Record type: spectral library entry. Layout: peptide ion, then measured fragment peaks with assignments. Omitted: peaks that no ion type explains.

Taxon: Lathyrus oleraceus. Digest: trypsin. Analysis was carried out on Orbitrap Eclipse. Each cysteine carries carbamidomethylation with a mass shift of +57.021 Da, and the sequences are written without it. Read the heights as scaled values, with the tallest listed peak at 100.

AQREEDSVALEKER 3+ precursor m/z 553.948
175.118	30	y1+
304.160	10	y2+
337.695	17	y5++
373.213	25	y6++
408.677	12	b7++
415.232	13	y3-NH3+
432.255	27	y3+
561.299	56	y4+
614.288	9	b5+
674.383	65	y5+
729.316	29	b6+
745.419	100	y6+
798.338	26	b7-H2O+
816.348	75	b7+
887.416	17	a8+
915.415	34	b8+
986.452	38	b9+
Confidence in the match: 99%

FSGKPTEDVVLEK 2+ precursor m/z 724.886
120.081	5	imm. F
129.102	40	y1-H2O+
130.086	3	y1-NH3+
147.113	7	y1+
186.124	40	int. GK
207.113	6	a2+
217.097	2	b2-H2O+
235.108	3	b2+
243.134	1	int. LE
258.145	8	y2-H2O+
273.156	12	int. SGK
274.119	5	b3-H2O+
276.156	8	y2+
328.151	3	int. PTE
389.240	11	y3+
402.215	6	b4-H2O+
420.225	7	b4+
431.703	1	b8++
443.179	7	int. PTED
481.237	3	b9++
488.309	8	y4+
515.278	9	y9++
517.279	1	b5+
530.771	2	b10++
542.247	11	int. PTEDV
579.326	5	y10++
587.377	6	y5+
607.836	4	y11++
641.315	13	int. PTEDVV
651.352	8	y12++
702.404	4	y6+
715.876	7	precursor-H2O++
747.371	1	b7+
831.447	3	y7+
862.395	6	b8+
932.493	6	y8+
943.453	1	b9-H2O+
961.463	11	b9+
1011.534	5	y9-H2O+
1029.545	100	y9+
1042.516	1	b10-H2O+
1060.531	11	b10+
1173.615	4	b11+
1214.661	3	y11+
1302.653	2	b12+
Confidence in the match: 99%